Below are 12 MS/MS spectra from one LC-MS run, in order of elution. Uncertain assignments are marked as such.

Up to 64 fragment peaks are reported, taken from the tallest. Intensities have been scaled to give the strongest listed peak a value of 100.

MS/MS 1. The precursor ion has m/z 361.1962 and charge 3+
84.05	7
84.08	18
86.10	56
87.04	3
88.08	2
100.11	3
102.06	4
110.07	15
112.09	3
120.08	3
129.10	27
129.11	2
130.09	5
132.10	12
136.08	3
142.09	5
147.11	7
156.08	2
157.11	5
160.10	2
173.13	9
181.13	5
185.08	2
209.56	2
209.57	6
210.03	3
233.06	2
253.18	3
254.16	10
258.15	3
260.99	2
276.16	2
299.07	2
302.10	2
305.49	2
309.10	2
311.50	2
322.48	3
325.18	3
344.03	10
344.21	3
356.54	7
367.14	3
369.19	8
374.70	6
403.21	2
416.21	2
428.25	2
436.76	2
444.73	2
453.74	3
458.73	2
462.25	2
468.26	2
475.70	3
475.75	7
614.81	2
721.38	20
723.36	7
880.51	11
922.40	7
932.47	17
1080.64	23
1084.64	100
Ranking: unassigned

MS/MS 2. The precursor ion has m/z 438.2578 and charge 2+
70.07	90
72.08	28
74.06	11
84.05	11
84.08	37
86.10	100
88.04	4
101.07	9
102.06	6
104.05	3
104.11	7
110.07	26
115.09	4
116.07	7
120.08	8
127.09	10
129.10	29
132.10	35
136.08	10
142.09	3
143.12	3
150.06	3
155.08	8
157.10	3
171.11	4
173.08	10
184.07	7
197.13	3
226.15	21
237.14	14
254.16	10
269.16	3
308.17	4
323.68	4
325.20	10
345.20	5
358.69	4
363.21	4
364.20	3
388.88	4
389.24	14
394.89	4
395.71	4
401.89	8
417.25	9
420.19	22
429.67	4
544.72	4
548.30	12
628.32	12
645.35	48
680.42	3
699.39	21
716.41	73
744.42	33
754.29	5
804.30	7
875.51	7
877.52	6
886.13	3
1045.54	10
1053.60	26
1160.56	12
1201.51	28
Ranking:
  KPHQGPVL - 70%
What each peak is:
70.07	90	imm P
72.08	28	imm V
74.06	11	?
84.05	11	imm Q-NH3
84.08	37	imm K-NH3
86.10	100	imm L/I
88.04	4	?
101.07	9	imm Q
102.06	6	?
104.05	3	?
104.11	7	?
110.07	26	imm H
115.09	4	?
116.07	7	?
120.08	8	?
127.09	10	internal-GP-CO
129.10	29	?
132.10	35	y_1
136.08	10	?
142.09	3	?
143.12	3	?
150.06	3	?
155.08	8	internal-GP
157.10	3	?
171.11	4	?
173.08	10	?
184.07	7	?
197.13	3	internal-PV
226.15	21	b_2
237.14	14	b_4-H2O++
254.16	10	?
269.16	3	?
308.17	4	?
323.68	4	?
325.20	10	?
345.20	5	b_3-H2O
358.69	4	?
363.21	4	b_3
364.20	3	b_7-NH3++
388.88	4	?
389.24	14	?
394.89	4	?
395.71	4	?
401.89	8	?
417.25	9	?
420.19	22	?
429.67	4	?
544.72	4	?
548.30	12	b_5
628.32	12	b_6-NH3
645.35	48	b_6
680.42	3	?
699.39	21	?
716.41	73	?
744.42	33	b_7
754.29	5	?
804.30	7	?
875.51	7	precursor
877.52	6	?
886.13	3	?
1045.54	10	?
1053.60	26	?
1160.56	12	?
1201.51	28	?

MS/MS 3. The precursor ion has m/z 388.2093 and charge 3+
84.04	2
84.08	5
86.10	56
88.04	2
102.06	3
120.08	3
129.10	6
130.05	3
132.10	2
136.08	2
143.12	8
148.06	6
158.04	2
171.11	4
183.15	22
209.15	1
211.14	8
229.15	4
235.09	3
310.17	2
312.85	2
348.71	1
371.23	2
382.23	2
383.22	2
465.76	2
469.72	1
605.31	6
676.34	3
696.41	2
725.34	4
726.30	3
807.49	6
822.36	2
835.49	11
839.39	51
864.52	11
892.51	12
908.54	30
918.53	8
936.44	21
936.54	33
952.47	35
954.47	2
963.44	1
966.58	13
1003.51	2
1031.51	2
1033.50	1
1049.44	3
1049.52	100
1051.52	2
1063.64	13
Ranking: unknown

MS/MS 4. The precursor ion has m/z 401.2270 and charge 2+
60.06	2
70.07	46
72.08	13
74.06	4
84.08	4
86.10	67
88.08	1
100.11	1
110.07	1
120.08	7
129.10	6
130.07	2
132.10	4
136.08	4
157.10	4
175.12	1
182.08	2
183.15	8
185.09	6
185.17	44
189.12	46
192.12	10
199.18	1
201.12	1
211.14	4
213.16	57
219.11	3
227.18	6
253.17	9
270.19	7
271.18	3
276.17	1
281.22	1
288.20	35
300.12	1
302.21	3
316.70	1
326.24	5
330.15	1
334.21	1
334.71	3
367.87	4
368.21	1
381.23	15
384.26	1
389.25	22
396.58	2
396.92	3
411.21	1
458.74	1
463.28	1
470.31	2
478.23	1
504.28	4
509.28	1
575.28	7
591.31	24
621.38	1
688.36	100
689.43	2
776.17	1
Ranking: no reliable match

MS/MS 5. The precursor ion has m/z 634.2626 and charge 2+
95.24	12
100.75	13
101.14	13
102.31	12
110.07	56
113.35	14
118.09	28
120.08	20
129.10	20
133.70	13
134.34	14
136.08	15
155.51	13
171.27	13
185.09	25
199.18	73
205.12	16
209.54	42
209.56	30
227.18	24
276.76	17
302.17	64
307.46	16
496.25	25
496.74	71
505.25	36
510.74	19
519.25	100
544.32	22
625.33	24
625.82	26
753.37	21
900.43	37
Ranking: no peptide assigned

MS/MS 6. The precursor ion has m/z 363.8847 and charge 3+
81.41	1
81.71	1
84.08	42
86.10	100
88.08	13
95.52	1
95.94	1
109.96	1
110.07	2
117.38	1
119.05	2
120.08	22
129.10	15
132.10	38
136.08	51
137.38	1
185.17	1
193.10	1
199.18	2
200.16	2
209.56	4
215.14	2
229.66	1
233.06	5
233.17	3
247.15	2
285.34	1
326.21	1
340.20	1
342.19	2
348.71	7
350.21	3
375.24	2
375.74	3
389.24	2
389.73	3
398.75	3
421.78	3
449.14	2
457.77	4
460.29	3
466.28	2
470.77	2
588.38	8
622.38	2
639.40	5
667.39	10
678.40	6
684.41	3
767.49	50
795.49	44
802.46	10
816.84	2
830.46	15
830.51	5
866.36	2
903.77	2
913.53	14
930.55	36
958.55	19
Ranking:
  KPNLRSVYL - 60%
What each peak is:
81.41	1	?
81.71	1	?
84.08	42	imm K-NH3
86.10	100	imm L/I
88.08	13	?
95.52	1	?
95.94	1	?
109.96	1	?
110.07	2	?
117.38	1	?
119.05	2	?
120.08	22	?
129.10	15	?
132.10	38	y_1
136.08	51	imm Y
137.38	1	?
185.17	1	?
193.10	1	?
199.18	2	?
200.16	2	?
209.56	4	?
215.14	2	?
229.66	1	?
233.06	5	?
233.17	3	?
247.15	2	?
285.34	1	?
326.21	1	?
340.20	1	b_3
342.19	2	?
348.71	7	b_6++
350.21	3	?
375.24	2	?
375.74	3	?
389.24	2	b_7-H2O++
389.73	3	b_7-NH3++
398.75	3	?
421.78	3	?
449.14	2	?
457.77	4	?
460.29	3	?
466.28	2	?
470.77	2	b_8-H2O++
588.38	8	?
622.38	2	?
639.40	5	?
667.39	10	internal-PNLRSV
678.40	6	b_6-H2O
684.41	3	?
767.49	50	a_7
795.49	44	b_7
802.46	10	?
816.84	2	?
830.46	15	?
830.51	5	?
866.36	2	?
903.77	2	?
913.53	14	?
930.55	36	a_8
958.55	19	b_8

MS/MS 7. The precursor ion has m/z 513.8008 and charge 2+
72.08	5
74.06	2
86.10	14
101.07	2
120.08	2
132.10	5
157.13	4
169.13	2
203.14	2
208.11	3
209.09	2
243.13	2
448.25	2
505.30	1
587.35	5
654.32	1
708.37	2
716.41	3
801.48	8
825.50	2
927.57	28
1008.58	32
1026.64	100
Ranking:
  QPTIERVAL - 95%
Modified residues: none | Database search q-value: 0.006 | Protein's organism: Homo sapiens | Order not shown by the fragments: Q1-P2, T3-I4, E5-V7
What each peak is:
72.08	5	imm V
74.06	2	imm T
86.10	14	imm L/I
101.07	2	a_1
120.08	2	?
132.10	5	y_1
157.13	4	?
169.13	2	?
203.14	2	y_2
208.11	3	b_2-H2O
209.09	2	b_2-NH3
243.13	2	?
448.25	2	b_8++
505.30	1	?
587.35	5	y_5
654.32	1	?
708.37	2	b_6-NH3
716.41	3	?
801.48	8	y_7
825.50	2	?
927.57	28	?
1008.58	32	?
1026.64	100	?

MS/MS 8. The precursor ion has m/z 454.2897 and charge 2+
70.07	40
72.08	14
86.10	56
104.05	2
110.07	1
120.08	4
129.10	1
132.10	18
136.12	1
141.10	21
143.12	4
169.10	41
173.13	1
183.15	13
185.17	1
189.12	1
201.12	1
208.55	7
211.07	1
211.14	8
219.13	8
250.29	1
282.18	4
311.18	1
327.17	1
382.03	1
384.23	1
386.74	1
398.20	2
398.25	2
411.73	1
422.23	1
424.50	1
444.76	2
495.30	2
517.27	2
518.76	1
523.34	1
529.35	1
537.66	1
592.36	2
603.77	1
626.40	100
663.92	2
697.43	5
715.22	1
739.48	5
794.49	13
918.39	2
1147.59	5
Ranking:
  APLPGRAIL - 85%
Modified residues: none | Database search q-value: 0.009 | Protein's organism: Homo sapiens | Order not shown by the fragments: A1-P2, G5-R6, A7-I8
What each peak is:
70.07	40	imm P
72.08	14	?
86.10	56	imm L/I
104.05	2	?
110.07	1	?
120.08	4	?
129.10	1	?
132.10	18	y_1
136.12	1	?
141.10	21	a_2
143.12	4	?
169.10	41	b_2
173.13	1	?
183.15	13	internal-PL-CO
185.17	1	?
189.12	1	?
201.12	1	?
208.55	7	?
211.07	1	?
211.14	8	internal-PL
219.13	8	?
250.29	1	?
282.18	4	b_3
311.18	1	internal-PGR
327.17	1	?
382.03	1	?
384.23	1	?
386.74	1	?
398.20	2	?
398.25	2	internal-GRAI
411.73	1	?
422.23	1	?
424.50	1	?
444.76	2	?
495.30	2	internal-PGRAI
517.27	2	?
518.76	1	?
523.34	1	?
529.35	1	y_5
537.66	1	?
592.36	2	b_6
603.77	1	?
626.40	100	y_6
663.92	2	?
697.43	5	?
715.22	1	?
739.48	5	y_7
794.49	13	?
918.39	2	?
1147.59	5	?

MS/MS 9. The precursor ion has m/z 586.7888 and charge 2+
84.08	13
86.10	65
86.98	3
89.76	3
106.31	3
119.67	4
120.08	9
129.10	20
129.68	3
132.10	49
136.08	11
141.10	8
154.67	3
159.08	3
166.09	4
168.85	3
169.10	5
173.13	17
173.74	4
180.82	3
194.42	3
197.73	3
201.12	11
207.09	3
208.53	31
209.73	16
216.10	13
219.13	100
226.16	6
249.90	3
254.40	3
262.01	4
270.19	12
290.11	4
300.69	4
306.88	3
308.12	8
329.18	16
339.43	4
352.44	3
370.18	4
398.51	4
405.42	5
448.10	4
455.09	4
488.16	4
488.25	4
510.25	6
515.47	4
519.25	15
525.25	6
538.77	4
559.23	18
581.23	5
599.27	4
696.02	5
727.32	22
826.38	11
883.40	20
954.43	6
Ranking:
  APSGGWNGVGASL - 95%
Modified residues: none | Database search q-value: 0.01 | Protein's organism: Homo sapiens | Order not shown by the fragments: A1-P2, S3-G5, W6-G8
What each peak is:
84.08	13	?
86.10	65	imm L/I
86.98	3	?
89.76	3	?
106.31	3	?
119.67	4	?
120.08	9	?
129.10	20	?
129.68	3	?
132.10	49	y_1
136.08	11	?
141.10	8	a_2
154.67	3	?
159.08	3	internal-AS
166.09	4	?
168.85	3	?
169.10	5	b_2
173.13	17	?
173.74	4	?
180.82	3	?
194.42	3	?
197.73	3	?
201.12	11	y_2-H2O
207.09	3	?
208.53	31	?
209.73	16	?
216.10	13	internal-GAS
219.13	100	y_2
226.16	6	?
249.90	3	?
254.40	3	?
262.01	4	?
270.19	12	?
290.11	4	?
300.69	4	?
306.88	3	?
308.12	8	?
329.18	16	y_4-H2O
339.43	4	?
352.44	3	?
370.18	4	b_5
398.51	4	?
405.42	5	?
448.10	4	?
455.09	4	?
488.16	4	?
488.25	4	?
510.25	6	?
515.47	4	?
519.25	15	?
525.25	6	?
538.77	4	?
559.23	18	?
581.23	5	?
599.27	4	?
696.02	5	?
727.32	22	b_8
826.38	11	b_9
883.40	20	b_10
954.43	6	b_11

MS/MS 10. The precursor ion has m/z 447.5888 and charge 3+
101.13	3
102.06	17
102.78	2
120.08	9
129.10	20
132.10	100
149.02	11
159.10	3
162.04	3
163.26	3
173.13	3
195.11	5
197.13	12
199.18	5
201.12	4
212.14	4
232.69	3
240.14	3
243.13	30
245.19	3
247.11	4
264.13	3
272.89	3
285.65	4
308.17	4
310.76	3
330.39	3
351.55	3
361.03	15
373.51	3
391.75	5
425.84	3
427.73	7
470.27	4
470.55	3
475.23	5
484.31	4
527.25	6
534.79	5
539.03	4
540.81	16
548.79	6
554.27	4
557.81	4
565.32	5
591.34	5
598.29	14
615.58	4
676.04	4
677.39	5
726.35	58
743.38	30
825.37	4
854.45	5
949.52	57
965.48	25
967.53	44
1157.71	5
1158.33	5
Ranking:
  SPRGEAQKLLEL - 95%
Modified residues: none | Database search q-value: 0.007 | Protein's organism: Homo sapiens | Order not shown by the fragments: S1-E5
What each peak is:
101.13	3	?
102.06	17	imm E
102.78	2	?
120.08	9	?
129.10	20	?
132.10	100	y_1
149.02	11	?
159.10	3	?
162.04	3	?
163.26	3	?
173.13	3	?
195.11	5	?
197.13	12	?
199.18	5	?
201.12	4	?
212.14	4	?
232.69	3	?
240.14	3	?
243.13	30	y_2-H2O
245.19	3	?
247.11	4	?
264.13	3	b_5++
272.89	3	?
285.65	4	?
308.17	4	?
310.76	3	?
330.39	3	?
351.55	3	?
361.03	15	?
373.51	3	?
391.75	5	?
425.84	3	?
427.73	7	b_8++
470.27	4	?
470.55	3	?
475.23	5	?
484.31	4	internal-KLLE
527.25	6	b_5
534.79	5	?
539.03	4	?
540.81	16	b_10++
548.79	6	?
554.27	4	?
557.81	4	?
565.32	5	?
591.34	5	?
598.29	14	b_6
615.58	4	?
676.04	4	?
677.39	5	?
726.35	58	b_7
743.38	30	?
825.37	4	?
854.45	5	b_8
949.52	57	b_9-H2O
965.48	25	?
967.53	44	b_9
1157.71	5	?
1158.33	5	?

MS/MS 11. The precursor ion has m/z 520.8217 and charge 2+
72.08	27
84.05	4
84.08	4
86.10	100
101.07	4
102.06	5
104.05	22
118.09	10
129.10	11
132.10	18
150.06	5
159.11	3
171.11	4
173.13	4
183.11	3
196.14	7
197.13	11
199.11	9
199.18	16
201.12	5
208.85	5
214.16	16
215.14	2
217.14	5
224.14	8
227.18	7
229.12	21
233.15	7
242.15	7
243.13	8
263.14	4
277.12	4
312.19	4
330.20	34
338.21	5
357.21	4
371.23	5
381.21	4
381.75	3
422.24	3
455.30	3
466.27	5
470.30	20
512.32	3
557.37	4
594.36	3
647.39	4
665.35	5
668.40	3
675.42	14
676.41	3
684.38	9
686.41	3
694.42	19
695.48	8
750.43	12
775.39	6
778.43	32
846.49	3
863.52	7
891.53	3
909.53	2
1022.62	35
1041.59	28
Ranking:
  QLLEKVPTL - 98%
Modified residues: none | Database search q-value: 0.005 | Protein's organism: Homo sapiens | Order not shown by the fragments: Q1-L2, K5-V6
What each peak is:
72.08	27	imm V
84.05	4	imm E-H2O
84.08	4	imm K-NH3
86.10	100	imm L/I
101.07	4	a_1
102.06	5	imm E
104.05	22	?
118.09	10	?
129.10	11	?
132.10	18	y_1
150.06	5	?
159.11	3	?
171.11	4	internal-PT-CO
173.13	4	?
183.11	3	?
196.14	7	?
197.13	11	internal-VP
199.11	9	internal-PT
199.18	16	internal-LL-CO
201.12	5	?
208.85	5	?
214.16	16	a_2
215.14	2	y_2-H2O
217.14	5	?
224.14	8	b_2-H2O
227.18	7	internal-LL
229.12	21	?
233.15	7	y_2
242.15	7	b_2
243.13	8	internal-LE
263.14	4	?
277.12	4	?
312.19	4	y_3-H2O
330.20	34	y_3
338.21	5	b_3-NH3
357.21	4	internal-EKV
371.23	5	internal-LEK
381.21	4	?
381.75	3	?
422.24	3	?
455.30	3	?
466.27	5	b_4-H2O
470.30	20	internal-LEKV
512.32	3	?
557.37	4	y_5
594.36	3	b_5-H2O
647.39	4	?
665.35	5	?
668.40	3	y_6-H2O
675.42	14	?
676.41	3	?
684.38	9	?
686.41	3	y_6
694.42	19	b_6-NH3
695.48	8	?
750.43	12	?
775.39	6	?
778.43	32	?
846.49	3	?
863.52	7	?
891.53	3	b_8-H2O
909.53	2	?
1022.62	35	?
1041.59	28	?
Probable second peptide in the scan: MPKPPNLIM, 2+, precursor 520.79. Ions: y_1 150.06, y_2 263.14, b_6 665.35, y_6 684.38, b_7 778.43, y_8 909.53

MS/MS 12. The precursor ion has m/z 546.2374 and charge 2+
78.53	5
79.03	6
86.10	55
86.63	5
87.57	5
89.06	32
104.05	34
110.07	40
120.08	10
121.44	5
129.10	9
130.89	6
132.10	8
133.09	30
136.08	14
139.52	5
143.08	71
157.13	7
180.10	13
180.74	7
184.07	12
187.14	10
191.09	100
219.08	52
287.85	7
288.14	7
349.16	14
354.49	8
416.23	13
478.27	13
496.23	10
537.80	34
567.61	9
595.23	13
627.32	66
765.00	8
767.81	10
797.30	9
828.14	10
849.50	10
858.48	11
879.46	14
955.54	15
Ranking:
  SMMDPNHFL - 60%
What each peak is:
78.53	5	?
79.03	6	?
86.10	55	imm L/I
86.63	5	?
87.57	5	?
89.06	32	?
104.05	34	imm M
110.07	40	imm H
120.08	10	imm F
121.44	5	?
129.10	9	?
130.89	6	?
132.10	8	y_1
133.09	30	?
136.08	14	?
139.52	5	?
143.08	71	?
157.13	7	?
180.10	13	?
180.74	7	?
184.07	12	?
187.14	10	?
191.09	100	a_2
219.08	52	b_2
287.85	7	?
288.14	7	?
349.16	14	internal-PNH
354.49	8	?
416.23	13	y_3
478.27	13	?
496.23	10	internal-PNHF
537.80	34	?
567.61	9	?
595.23	13	?
627.32	66	y_5
765.00	8	?
767.81	10	?
797.30	9	?
828.14	10	?
849.50	10	?
858.48	11	?
879.46	14	?
955.54	15	?

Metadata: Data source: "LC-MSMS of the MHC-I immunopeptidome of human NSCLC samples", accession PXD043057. Origin (species): Homo sapiens. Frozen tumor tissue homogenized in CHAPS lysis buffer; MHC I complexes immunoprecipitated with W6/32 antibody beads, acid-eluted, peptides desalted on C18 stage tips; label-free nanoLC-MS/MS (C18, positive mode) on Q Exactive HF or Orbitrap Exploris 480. Sample conditions: material: lung tumor tissue; clinical group: non-small cell lung carcinoma; extract: MHC class I immunoprecipitation (W6/32), eluted peptides. The samples were not digested with a protease.